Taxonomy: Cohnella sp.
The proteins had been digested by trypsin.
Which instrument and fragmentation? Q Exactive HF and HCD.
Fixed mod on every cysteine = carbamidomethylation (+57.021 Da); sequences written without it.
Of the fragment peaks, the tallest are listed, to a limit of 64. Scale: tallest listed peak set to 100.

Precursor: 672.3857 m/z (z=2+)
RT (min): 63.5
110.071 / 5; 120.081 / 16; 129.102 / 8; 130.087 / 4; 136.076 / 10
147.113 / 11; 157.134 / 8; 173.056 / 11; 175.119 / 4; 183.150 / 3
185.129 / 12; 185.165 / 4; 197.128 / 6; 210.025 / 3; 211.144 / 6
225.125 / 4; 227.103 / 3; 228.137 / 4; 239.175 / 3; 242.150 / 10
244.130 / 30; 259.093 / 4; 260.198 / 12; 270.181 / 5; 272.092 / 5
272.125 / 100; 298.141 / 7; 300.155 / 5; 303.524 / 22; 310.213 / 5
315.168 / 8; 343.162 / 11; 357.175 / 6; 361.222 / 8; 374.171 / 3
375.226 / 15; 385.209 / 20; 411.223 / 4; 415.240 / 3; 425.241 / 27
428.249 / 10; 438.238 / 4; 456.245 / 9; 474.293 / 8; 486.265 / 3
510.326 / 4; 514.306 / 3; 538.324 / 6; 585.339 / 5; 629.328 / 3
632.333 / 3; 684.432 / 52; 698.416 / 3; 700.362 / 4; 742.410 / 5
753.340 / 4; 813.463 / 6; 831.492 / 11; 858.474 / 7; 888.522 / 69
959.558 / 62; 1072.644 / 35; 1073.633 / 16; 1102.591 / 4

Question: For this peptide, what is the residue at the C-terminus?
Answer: Lysine (K)

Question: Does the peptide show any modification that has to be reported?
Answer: Yes, modified as follows: deamidation on N1.

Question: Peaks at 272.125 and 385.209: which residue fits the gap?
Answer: A gap of 113.084 fits leucine or isoleucine (L/I), residue mass 113.084.

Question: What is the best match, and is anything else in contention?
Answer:
* N[Deamidated]GVLAGFPLVDIK | 98%

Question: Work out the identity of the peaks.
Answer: b3 = 272.13 | y8 = 888.52 | y9 = 959.56 | y6 = 684.43 | y10 = 1072.64 | a3 = 244.13 | internal-PLVD = 425.24 | b4 = 385.21 | imm. F = 120.08 | y3 = 375.23 | y2 = 260.20 | internal-LA = 185.13 | y7 = 831.49 | y1 = 147.11 | b2 = 173.06 | a5 = 428.25 | internal-LAG = 242.15 | b5 = 456.25 | y4 = 474.29 | internal-LA-CO = 157.13 | y1-H2O = 129.10 | internal-PL = 211.14 | internal-PLVDI = 538.32 | internal-PLV = 310.21 | internal-GVL = 270.18 | y1-NH3 = 130.09 | b5-H2O = 438.24 | internal-PL-CO = 183.15